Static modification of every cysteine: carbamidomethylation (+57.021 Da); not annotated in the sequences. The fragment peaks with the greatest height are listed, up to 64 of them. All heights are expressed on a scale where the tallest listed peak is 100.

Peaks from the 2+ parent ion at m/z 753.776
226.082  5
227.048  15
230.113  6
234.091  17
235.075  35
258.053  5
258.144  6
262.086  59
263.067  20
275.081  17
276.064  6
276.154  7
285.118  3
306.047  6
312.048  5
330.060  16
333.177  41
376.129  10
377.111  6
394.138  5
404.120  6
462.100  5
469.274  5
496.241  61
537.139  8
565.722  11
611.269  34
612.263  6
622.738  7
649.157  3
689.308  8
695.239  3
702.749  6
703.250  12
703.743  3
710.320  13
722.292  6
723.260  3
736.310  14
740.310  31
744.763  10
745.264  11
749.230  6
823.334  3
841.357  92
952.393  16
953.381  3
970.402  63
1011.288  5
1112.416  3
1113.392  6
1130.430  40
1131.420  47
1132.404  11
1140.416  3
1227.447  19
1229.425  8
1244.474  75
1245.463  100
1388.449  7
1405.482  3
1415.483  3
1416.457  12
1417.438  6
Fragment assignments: 276.154 -> y2 +EK, 333.177 -> y3 +G, 496.241 -> y4 +Y, 611.269 -> y5 +D, 740.310 -> y6 +E, 841.357 -> y7 +T, 970.402 -> y8 +E, 1130.430 -> y9 +C, 565.722 -> y9++, 1245.463 -> y10 +N[+0.9840], 1405.482 -> y11 +C, 703.250 -> y11++, 262.086 -> b2 +TC, 377.111 -> b3 +N[+0.9840], 537.139 -> b4 +C, 1011.288 -> b8, 258.144 -> y2-H2O, 722.292 -> y6-H2O, 823.334 -> y7-H2O, 952.393 -> y8-H2O, 953.381 -> y8-NH3, 1112.416 -> y9-H2O, 1113.392 -> y9-NH3, 1227.447 -> y10-H2O, 1388.449 -> y11-NH3, 649.157 -> b5-NH3, 749.230 -> b6-H2O, 234.091 -> a2, 744.763 -> precursor-H2O++, 745.264 -> precursor-NH3++, 276.064 -> int. CN[+0.9840]
Call: TCN[+0.9840]CETEDYGEK
Conf.: 99%
Close rivals: none close
Mods: deamidation on N3 | Chemical formula: C58H87N15O28S2 | Calculated monoisotopic mass: 1505.5286 Da | Precursor neutral mass: 1505.537 Da

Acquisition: Taxonomy: Homo sapiens. The sample: run type: fraction series; material: cell lysate tryptic digest; method: 2D SCX-RP UHPLC-MS/MS, short gradients; fraction: SCX flow-through. The protease here was trypsin. Fragmentation technique: HCD.